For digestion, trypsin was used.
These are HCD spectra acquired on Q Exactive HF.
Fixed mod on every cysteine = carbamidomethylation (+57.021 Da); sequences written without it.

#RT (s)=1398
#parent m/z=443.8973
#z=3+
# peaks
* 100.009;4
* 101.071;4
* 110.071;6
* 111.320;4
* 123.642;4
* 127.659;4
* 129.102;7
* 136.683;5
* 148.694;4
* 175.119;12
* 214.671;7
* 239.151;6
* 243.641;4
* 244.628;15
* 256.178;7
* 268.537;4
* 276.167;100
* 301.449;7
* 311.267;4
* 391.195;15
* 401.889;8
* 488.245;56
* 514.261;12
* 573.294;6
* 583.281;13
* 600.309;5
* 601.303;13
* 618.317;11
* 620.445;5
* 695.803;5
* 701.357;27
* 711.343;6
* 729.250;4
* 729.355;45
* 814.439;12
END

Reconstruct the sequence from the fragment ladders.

Taking the precursor at m/z 443.8973 with its charge of 3+, we get a neutral mass of 1328.670 Da.

The y series goes from the C-terminus, and its starting value is water plus a proton (19.018):
y1 175.119: +156.101 = R
y2 276.167: +101.048 = T
y3 391.195: +115.028 = D
y4 488.245: +97.050 = P
Delta mass, final y ion to intact peptide (MH+): 841.43 = a gap (residues unknown)

We read the b series from the N-terminus, starting from a proton (1.007):
b2 256.178: +255.171 = possibly R + V
b4 514.261: +258.083 = perhaps E + E
b5 601.303: +87.042 = S
b6 729.355: +128.052 = Q

Between the cleavages of b 729.355 and y 488.245, by the precursor mass: 113.08 = L/I

So far the sequence reads [255.171][258.083]SQLPDTR, with masses in place of the unread parts. Each L may be isoleucine.

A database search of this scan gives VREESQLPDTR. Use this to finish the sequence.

The gap of 255.171 is VR, calculated 255.170.
The gap of 258.083 is EE, calculated 258.085.
The peptide's calculated mass is 1328.668 Da.

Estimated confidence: 99%
Assignments: 175.119 (y1), 276.167 (y2), 391.195 (y3), 488.245 (y4), 244.628 (y4++), 256.178 (b2), 514.261 (b4), 601.303 (b5), 729.355 (b6), 239.151 (b2-NH3), 583.281 (b5-H2O), 711.343 (b6-H2O), 701.357 (a6), 101.071 (Q immonium)